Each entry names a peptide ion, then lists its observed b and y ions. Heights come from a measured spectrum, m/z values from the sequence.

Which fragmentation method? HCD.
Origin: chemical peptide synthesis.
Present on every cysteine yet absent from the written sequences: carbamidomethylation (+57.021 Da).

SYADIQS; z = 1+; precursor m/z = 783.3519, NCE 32
> m/z:234.108, intensity:23, label:y2
> m/z:251.103, intensity:69, label:b2
> m/z:322.140, intensity:24, label:b3
> m/z:347.193, intensity:4, label:y3
> m/z:437.167, intensity:100, label:b4
> m/z:550.251, intensity:16, label:b5
> m/z:678.309, intensity:5, label:b6

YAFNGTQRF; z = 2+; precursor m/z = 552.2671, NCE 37
> m/z:166.086, intensity:11, label:y1
> m/z:235.108, intensity:47, label:b2
> m/z:322.187, intensity:7, label:y2
> m/z:382.176, intensity:3, label:b3
> m/z:450.246, intensity:13, label:y3
> m/z:551.294, intensity:12, label:y4
> m/z:608.315, intensity:66, label:y5
> m/z:722.358, intensity:100, label:y6
> m/z:869.426, intensity:97, label:y7
> m/z:940.464, intensity:47, label:y8

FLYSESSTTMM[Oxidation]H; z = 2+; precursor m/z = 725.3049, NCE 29
> m/z:156.077, intensity:64, label:y1
> m/z:261.160, intensity:100, label:b2
> m/z:303.112, intensity:17, label:y2
> m/z:424.223, intensity:12, label:b3
> m/z:434.153, intensity:13, label:y3
> m/z:511.255, intensity:6, label:b4
> m/z:535.200, intensity:16, label:y4
> m/z:595.229, intensity:7, label:y10++
> m/z:636.248, intensity:13, label:y5
> m/z:723.280, intensity:20, label:y6
> m/z:810.312, intensity:47, label:y7
> m/z:939.355, intensity:24, label:y8
> m/z:1026.387, intensity:65, label:y9
> m/z:1189.450, intensity:69, label:y10

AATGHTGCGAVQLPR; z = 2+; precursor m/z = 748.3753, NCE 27
> m/z:143.081, intensity:1, label:b2
> m/z:175.119, intensity:5, label:y1
> m/z:272.172, intensity:42, label:y2
> m/z:385.256, intensity:19, label:y3
> m/z:438.210, intensity:46, label:b5
> m/z:513.314, intensity:19, label:y4
> m/z:539.257, intensity:48, label:b6
> m/z:596.279, intensity:7, label:b7
> m/z:598.304, intensity:56, label:y11++
> m/z:612.383, intensity:15, label:y5
> m/z:626.814, intensity:42, label:y12++
> m/z:677.338, intensity:77, label:y13++
> m/z:683.420, intensity:5, label:y6
> m/z:712.857, intensity:12, label:y14++
> m/z:756.309, intensity:11, label:b8
> m/z:813.331, intensity:5, label:b9
> m/z:884.368, intensity:12, label:b10
> m/z:900.472, intensity:18, label:y8
> m/z:957.493, intensity:87, label:y9
> m/z:983.436, intensity:13, label:b11
> m/z:1058.541, intensity:100, label:y10
> m/z:1111.495, intensity:14, label:b12
> m/z:1195.600, intensity:10, label:y11
> m/z:1224.579, intensity:22, label:b13
> m/z:1252.621, intensity:7, label:y12

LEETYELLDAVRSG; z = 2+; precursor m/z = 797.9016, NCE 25
> m/z:163.071, intensity:2, label:y2
> m/z:243.134, intensity:76, label:b2
> m/z:319.172, intensity:70, label:y3
> m/z:372.177, intensity:35, label:b3
> m/z:418.241, intensity:24, label:y4
> m/z:473.224, intensity:26, label:b4
> m/z:489.278, intensity:36, label:y5
> m/z:561.793, intensity:2, label:y10++
> m/z:604.305, intensity:98, label:y6
> m/z:612.317, intensity:1, label:y11++
> m/z:636.288, intensity:20, label:b5
> m/z:676.838, intensity:7, label:y12++
> m/z:716.870, intensity:28, label:b12++
> m/z:717.389, intensity:100, label:y7
> m/z:741.360, intensity:3, label:y13++
> m/z:760.386, intensity:4, label:b13++
> m/z:765.330, intensity:26, label:b6
> m/z:830.473, intensity:67, label:y8
> m/z:878.414, intensity:24, label:b7
> m/z:959.516, intensity:77, label:y9
> m/z:991.498, intensity:13, label:b8
> m/z:1106.525, intensity:7, label:b9
> m/z:1122.579, intensity:49, label:y10
> m/z:1177.562, intensity:7, label:b10
> m/z:1223.627, intensity:37, label:y11
> m/z:1276.631, intensity:6, label:b11
> m/z:1352.669, intensity:37, label:y12
> m/z:1481.712, intensity:3, label:y13

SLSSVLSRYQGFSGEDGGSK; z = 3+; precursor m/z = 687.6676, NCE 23
> m/z:201.123, intensity:25, label:b2
> m/z:288.155, intensity:5, label:b3
> m/z:348.188, intensity:5, label:y4
> m/z:368.659, intensity:1, label:y8++
> m/z:463.215, intensity:3, label:y5
> m/z:474.256, intensity:4, label:b5
> m/z:561.301, intensity:3, label:b10++
> m/z:649.279, intensity:4, label:y7
> m/z:694.315, intensity:8, label:y13++
> m/z:736.311, intensity:11, label:y8
> m/z:737.831, intensity:25, label:y14++
> m/z:794.374, intensity:57, label:y15++
> m/z:830.473, intensity:3, label:b8
> m/z:843.908, intensity:16, label:y16++
> m/z:887.424, intensity:25, label:y17++
> m/z:930.940, intensity:100, label:y18++
> m/z:940.401, intensity:12, label:y10
> m/z:993.536, intensity:1, label:b9

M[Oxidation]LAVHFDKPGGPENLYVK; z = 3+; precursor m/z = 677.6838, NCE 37
> m/z:147.113, intensity:84, label:y1
> m/z:246.181, intensity:53, label:y2
> m/z:261.127, intensity:100, label:b2
> m/z:332.164, intensity:94, label:b3
> m/z:409.245, intensity:24, label:y3
> m/z:431.232, intensity:15, label:b4
> m/z:431.737, intensity:8, label:y7++
> m/z:460.248, intensity:2, label:y8++
> m/z:522.329, intensity:10, label:y4
> m/z:537.285, intensity:20, label:y10++
> m/z:568.291, intensity:21, label:b5
> m/z:601.332, intensity:9, label:y11++
> m/z:636.372, intensity:14, label:y5
> m/z:658.846, intensity:4, label:y12++
> m/z:698.340, intensity:18, label:b13++
> m/z:715.360, intensity:13, label:b6
> m/z:732.380, intensity:15, label:y13++
> m/z:755.361, intensity:23, label:b14++
> m/z:765.414, intensity:7, label:y6
> m/z:800.910, intensity:23, label:y14++
> m/z:811.903, intensity:9, label:b15++
> m/z:830.387, intensity:13, label:b7
> m/z:850.444, intensity:4, label:y15++
> m/z:862.467, intensity:15, label:y7
> m/z:885.962, intensity:9, label:y16++
> m/z:893.435, intensity:2, label:b16++
> m/z:919.488, intensity:13, label:y8
> m/z:958.482, intensity:8, label:b8
> m/z:976.510, intensity:32, label:y9
> m/z:1055.534, intensity:8, label:b9
> m/z:1073.563, intensity:62, label:y10
> m/z:1201.658, intensity:8, label:y11
> m/z:1316.684, intensity:8, label:y12
> m/z:1463.753, intensity:7, label:y13